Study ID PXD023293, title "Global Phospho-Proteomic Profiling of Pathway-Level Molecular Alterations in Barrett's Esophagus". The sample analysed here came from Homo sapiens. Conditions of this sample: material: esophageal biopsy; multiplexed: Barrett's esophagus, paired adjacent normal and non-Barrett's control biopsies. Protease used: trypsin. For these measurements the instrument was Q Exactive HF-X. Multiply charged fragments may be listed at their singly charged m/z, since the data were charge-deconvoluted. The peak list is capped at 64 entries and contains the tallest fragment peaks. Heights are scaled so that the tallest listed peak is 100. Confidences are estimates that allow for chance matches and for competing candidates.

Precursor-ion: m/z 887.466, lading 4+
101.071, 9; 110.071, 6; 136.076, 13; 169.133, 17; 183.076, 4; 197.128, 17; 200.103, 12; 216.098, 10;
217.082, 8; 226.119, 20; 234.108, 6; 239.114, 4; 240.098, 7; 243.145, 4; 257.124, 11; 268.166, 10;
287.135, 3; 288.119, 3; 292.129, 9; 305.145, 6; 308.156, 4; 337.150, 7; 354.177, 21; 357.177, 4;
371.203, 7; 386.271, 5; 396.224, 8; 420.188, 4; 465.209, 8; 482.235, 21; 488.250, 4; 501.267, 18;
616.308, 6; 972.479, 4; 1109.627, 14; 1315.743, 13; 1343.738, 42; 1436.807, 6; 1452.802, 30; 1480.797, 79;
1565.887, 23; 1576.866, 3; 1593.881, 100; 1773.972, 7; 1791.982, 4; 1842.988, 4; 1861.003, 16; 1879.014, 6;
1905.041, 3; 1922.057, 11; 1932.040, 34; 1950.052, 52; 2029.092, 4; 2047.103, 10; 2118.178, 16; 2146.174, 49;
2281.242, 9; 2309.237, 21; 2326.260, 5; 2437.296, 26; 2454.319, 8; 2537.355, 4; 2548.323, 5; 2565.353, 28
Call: [+229.1629]-RPLEQQQPHHIPTSAPVYQQPQQQPVAQS, very high
Chemical formula: C153[13C]4H245N46[15N]O47 | Monoisotopic mass: 3545.8331 Da | Share of listed intensity explained: 92% | Bond coverage: 16 of 28 | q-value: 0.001 | Taxon: Homo sapiens | Observed mass: 3545.835 Da | Residues whose order the peaks leave open: P2-Q7, P8-H9, P12-T13, P21-Q24, P25-V26, Q28-S29
What each peak is: b11 1593.881; b10 1480.797; b15 1950.052; b17 2146.174; b9 1343.738; b15-H2O 1932.040; a10 1452.802; b20 2565.353; b19 2437.296; a11 1565.887; int. QQQP 482.235; b18 2309.237; int. QQP 354.177; int. QP 226.119; y5 501.267; int. PV-CO 169.133; int. PV 197.128; a17 2118.178; b14-H2O 1861.003; b7 1109.627; a9 1315.743; immonium Y 136.076; int. AQ 200.103; int. QQ 257.124; a15 1922.057; b16 2047.103; int. APV 268.166; y2-H2O 216.098; a18 2281.242; immonium Q 101.071; int. YQ 292.129; y2-NH3 217.082; int. QPVA 396.224; b13-H2O 1773.972; int. PVYQQ 616.308; immonium H 110.071; y3 305.145; b14 1879.014; y2 234.108; b1 386.271; b20-NH3 2548.323; b16-H2O 2029.092; int. PVYQ 488.250; b13 1791.982; int. YQQ 420.188; a20 2537.355; int. PTSA 357.177; b11-NH3 1576.866; y3-NH3 288.119; y3-H2O 287.135